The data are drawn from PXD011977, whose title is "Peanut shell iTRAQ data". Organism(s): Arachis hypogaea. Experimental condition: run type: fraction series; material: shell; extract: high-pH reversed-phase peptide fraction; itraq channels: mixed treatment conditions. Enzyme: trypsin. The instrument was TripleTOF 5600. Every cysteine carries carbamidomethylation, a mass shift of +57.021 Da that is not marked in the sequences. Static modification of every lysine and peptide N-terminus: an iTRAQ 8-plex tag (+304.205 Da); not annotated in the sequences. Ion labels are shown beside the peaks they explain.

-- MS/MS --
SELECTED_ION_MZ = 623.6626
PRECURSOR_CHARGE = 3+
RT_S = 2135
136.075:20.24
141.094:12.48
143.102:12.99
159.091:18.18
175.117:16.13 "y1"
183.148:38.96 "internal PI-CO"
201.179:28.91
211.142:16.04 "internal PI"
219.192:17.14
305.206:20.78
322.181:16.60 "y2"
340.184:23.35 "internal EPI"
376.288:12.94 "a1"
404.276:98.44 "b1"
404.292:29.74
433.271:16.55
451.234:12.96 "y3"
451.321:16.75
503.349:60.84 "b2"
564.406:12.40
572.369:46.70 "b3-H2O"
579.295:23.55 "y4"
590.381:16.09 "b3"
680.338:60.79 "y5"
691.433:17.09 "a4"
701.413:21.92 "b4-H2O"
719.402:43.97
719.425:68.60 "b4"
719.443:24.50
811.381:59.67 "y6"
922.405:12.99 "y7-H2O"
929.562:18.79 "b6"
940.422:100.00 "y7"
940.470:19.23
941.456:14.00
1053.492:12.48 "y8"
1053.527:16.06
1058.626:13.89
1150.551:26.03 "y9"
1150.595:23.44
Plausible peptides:
1) VVSEPIEMTQEFR: 0.99
Modifications: only the fixed ones | Elemental formula: C75[13C]7H133N20[15N]O26S | Calculated mass: 1867.9657 Da | Share of listed intensity explained: 68% | Cleavages seen: 12 of 12 | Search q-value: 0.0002 | Stretches of unproven order: none